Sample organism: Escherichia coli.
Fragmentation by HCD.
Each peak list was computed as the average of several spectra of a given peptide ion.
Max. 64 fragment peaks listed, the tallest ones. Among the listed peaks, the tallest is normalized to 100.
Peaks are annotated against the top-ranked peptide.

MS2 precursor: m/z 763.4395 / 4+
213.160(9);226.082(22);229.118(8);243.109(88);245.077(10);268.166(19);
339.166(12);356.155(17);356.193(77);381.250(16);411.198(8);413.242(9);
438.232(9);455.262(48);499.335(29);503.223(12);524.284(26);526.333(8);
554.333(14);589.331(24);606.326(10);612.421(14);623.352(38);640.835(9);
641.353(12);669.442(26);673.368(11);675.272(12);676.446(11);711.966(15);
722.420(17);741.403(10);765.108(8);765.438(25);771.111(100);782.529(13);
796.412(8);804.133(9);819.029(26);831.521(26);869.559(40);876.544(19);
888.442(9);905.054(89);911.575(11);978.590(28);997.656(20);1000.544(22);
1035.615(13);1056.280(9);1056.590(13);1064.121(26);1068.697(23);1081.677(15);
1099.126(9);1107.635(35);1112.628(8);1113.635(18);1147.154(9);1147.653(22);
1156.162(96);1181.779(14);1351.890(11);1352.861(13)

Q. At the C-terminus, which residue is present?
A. R, arginine.

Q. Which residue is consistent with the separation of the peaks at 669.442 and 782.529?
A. The separation is 113.087, consistent with leucine or isoleucine (L/I) at residue mass 113.084.

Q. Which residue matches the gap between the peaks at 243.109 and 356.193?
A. The difference is 113.084, which corresponds to leucine or isoleucine (L/I), residue mass 113.084.

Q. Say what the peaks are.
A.
499.335  y4
612.421  y5
669.442  y6
782.529  y7
869.559  y8
997.656  y9
1068.697  y10
1181.779  y11
1351.890  y13
676.446  y13²⁺
711.966  y14²⁺
819.029  y16²⁺
876.544  y17²⁺
905.054  y18²⁺
978.590  y19²⁺
1035.615  y20²⁺
1064.121  y21²⁺
1107.635  y22²⁺
1156.162  y23²⁺
771.111  y23³⁺
804.133  y24³⁺
243.109  b2
356.193  b3
455.262  b4
554.333  b5
526.333  y10-NH3²⁺
1099.126  y22-NH3²⁺
1147.154  y23-H2O²⁺
1147.653  y23-NH3²⁺
226.082  b2-NH3
339.166  b3-NH3
438.232  b4-NH3
623.352  b6-H2O
722.420  b7-H2O
213.160  internal LV
229.118  internal DL
268.166  internal GLP
356.155  internal PSGN
381.250  internal LGLP
503.223  internal PSGNF

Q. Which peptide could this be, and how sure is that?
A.
1. NQLVVSVPSGNFGDLTAGLLAKSLGLPVKR (prob. 99%)

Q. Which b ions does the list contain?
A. b2, b3, b4 and b5.